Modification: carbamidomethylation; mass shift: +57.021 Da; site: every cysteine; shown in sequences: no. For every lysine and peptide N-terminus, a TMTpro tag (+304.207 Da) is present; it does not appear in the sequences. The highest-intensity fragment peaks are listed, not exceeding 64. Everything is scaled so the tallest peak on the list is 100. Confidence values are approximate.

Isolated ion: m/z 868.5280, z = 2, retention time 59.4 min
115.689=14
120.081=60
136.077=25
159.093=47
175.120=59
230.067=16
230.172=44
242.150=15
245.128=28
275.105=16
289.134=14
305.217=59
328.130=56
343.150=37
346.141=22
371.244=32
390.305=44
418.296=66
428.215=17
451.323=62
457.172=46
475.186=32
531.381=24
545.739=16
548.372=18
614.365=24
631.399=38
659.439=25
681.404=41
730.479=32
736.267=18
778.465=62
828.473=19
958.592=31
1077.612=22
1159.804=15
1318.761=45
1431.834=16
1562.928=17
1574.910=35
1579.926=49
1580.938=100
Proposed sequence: ILQAVEFPFLVR, high
Chemical formula: C78[13C]7H135N17[15N]2O19; Theoretical neutral mass: 1735.0357 Da; Precursor mass error: +3.3 ppm; Intensity explained: 42%; Bonds covered: 7 of 11; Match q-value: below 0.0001; Organism: Mus musculus
Labelled peaks: 120.081 -> imm F, 175.120 -> y1, 305.217 -> tag ion, 390.305 -> a1, 418.296 -> b1, 428.215 -> int. QAVE, 531.381 -> b2, 614.365 -> y5-NH3, 631.399 -> y5, 659.439 -> b3, 730.479 -> b4, 778.465 -> y6, 958.592 -> b6, 1077.612 -> y9, 1318.761 -> y11

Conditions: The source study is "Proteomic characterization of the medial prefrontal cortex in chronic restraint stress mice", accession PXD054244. Taxonomy: Mus musculus. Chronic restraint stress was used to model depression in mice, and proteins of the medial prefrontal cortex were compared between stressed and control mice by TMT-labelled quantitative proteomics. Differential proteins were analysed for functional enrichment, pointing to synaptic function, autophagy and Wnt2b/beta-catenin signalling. Recorded for this sample: material: medial prefrontal cortex. Protease: trypsin. The experiment used Orbitrap Fusion Lumos as its mass spectrometer.